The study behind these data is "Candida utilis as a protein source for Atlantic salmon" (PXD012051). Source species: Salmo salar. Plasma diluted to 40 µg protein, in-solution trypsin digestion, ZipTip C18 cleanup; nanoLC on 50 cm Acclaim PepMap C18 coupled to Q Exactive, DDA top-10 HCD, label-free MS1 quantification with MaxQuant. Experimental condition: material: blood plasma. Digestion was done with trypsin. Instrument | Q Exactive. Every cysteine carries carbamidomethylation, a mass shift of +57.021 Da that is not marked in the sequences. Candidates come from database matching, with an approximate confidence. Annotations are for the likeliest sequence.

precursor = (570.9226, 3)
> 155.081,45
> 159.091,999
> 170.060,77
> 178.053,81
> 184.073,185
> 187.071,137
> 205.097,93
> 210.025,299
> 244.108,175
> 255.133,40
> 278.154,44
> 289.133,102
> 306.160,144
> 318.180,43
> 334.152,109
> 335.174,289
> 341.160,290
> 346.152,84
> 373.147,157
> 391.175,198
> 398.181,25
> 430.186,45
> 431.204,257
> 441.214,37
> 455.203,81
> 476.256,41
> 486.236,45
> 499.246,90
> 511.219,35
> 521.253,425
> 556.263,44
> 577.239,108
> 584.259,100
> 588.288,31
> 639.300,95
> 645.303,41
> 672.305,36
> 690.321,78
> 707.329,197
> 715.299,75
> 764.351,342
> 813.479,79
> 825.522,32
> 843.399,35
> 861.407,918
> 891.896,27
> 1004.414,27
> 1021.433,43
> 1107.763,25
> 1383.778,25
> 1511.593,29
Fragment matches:
155.081  internal PG
159.091  imm W
187.071  b2
205.097  internal FG
244.108  internal GW
278.154  y2
306.160  internal WF-CO
318.180  internal FGL
334.152  internal WF
335.174  y3
341.160  internal PGW
373.147  b3
391.175  internal WFG
430.186  internal GWW
431.204  y7^2
511.219  y8^2
521.253  y4
577.239  b5
584.259  internal PGWWG
672.305  b6-H2O
690.321  b6
707.329  y5
715.299  internal PGWWGM
764.351  y6
861.407  y7
1004.414  b9
1021.433  y8
Peptide: GEWFGLCPGWWGMK 0.99
Calculated monoisotopic mass: 1709.7483 Da
Explained intensity: 77%
Cleavages seen: 10 of 13
Precursor neutral mass: 1709.746 Da